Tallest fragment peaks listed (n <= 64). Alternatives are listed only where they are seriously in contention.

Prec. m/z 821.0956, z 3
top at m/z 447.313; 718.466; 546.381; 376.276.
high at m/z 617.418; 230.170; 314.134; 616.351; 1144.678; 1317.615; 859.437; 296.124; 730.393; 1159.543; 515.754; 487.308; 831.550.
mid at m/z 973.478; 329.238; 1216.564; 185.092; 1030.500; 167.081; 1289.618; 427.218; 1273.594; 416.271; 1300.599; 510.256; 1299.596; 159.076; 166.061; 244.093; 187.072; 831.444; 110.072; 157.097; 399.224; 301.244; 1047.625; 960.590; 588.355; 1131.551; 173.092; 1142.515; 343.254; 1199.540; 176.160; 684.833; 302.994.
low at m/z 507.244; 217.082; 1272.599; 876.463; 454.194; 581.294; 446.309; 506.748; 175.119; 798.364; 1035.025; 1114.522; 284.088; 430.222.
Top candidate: (tmt)-VSAENENGEGTPSEITAVAK(tmt)
Probability correct: 99%
Elemental formula: C98[13C]8H175N25[15N]2O39
Calculated mass: 2460.2750 Da
Share of listed intensity explained: 86%
Bond coverage: 19 of 19
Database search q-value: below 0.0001
Taxon: Equus caballus
Order not fixed by the main ion series: none
Explained peaks: 376.276 [y1+], 447.313 [y2+], 546.381 [y3+], 617.418 [y4+], 718.466 [y5+], 831.550 [y6+], 960.590 [y7+], 1047.625 [y8+], 1144.678 [y9+], 329.238 [b1+], 416.271 [b2+], 487.308 [b3+], 616.351 [b4+], 730.393 [b5+], 859.437 [b6+], 973.478 [b7+], 1030.500 [b8+], 1159.543 [b9+], 1216.564 [b10+], 1317.615 [b11+], 1142.515 [b9-NH3+], 1199.540 [b10-NH3+], 1299.596 [b11-H2O+], 301.244 [a1+], 588.355 [a4+], 831.444 [a6+], 1131.551 [a9+], 1289.618 [a11+], 157.097 [PS-CO internal], 159.076 [SA internal], 167.081 [PS-H2O internal], 173.092 [TA internal], 185.092 [PS internal], 187.072 [GE internal], 217.082 [SE internal], 244.093 [EN internal], 296.124 [PSE-H2O internal], 314.134 [PSE internal], 427.218 [PSEI internal], 230.170 [cleaved tag], 1300.599 [b11-H2O+ iso1]

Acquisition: Organism: Equus caballus. Cleavage enzyme: trypsin. The instrument used was Q Exactive HF.